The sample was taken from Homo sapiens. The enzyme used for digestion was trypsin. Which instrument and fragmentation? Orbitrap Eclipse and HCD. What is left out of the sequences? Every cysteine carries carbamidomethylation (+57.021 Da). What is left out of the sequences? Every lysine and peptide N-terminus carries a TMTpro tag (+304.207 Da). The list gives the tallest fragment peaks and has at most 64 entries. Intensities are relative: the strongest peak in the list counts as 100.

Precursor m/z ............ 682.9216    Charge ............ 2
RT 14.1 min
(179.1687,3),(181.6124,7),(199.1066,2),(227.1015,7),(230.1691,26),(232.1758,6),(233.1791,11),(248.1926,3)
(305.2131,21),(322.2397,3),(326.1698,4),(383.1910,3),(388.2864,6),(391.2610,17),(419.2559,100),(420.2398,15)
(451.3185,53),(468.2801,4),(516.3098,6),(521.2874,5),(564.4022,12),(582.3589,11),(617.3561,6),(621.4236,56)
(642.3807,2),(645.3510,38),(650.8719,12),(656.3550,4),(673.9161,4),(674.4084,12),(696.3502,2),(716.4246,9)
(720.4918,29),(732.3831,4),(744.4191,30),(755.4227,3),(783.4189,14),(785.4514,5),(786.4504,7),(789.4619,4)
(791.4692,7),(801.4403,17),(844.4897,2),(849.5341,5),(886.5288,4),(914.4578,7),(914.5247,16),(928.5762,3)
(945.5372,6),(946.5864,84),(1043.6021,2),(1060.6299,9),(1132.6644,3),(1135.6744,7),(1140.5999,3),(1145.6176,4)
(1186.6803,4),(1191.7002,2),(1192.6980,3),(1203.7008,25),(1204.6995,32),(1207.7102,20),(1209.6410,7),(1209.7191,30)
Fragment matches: y1 +K = 451.3185; y2 +L = 564.4022; y3 +G = 621.4236; y4 +V = 720.4918; y5 +E = 849.5341; y6 +P = 946.5864; b1 +N = 419.2559; b2 +P = 516.3098; b3 +E = 645.3510; b4 +V = 744.4191; b5 +G = 801.4403; b6 +L = 914.5247; y6-H2O = 928.5762; a1 = 391.2610; a3 = 617.3561; a4 = 716.4246; a6 = 886.5288; precursor-H2O++ = 673.9161; precursor-NH3++ = 674.4084; int PE-CO = 199.1066; int PE = 227.1015; int PEV = 326.1698; int PEVG = 383.1910; tag ion = 305.2131
Best hit: NPEVGLK (prob. 99%)
Monoisotopic mass: 1363.8320 Da
Error: -2.5 ppm
Explained intensity: 62%
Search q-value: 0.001
From protein: Bifunctional glutamate/proline--tRNA ligase (EPRS1, P07814)
Position in protein: 536-542
Neutral mass: 1363.829 Da
Residues the ladder does not order: none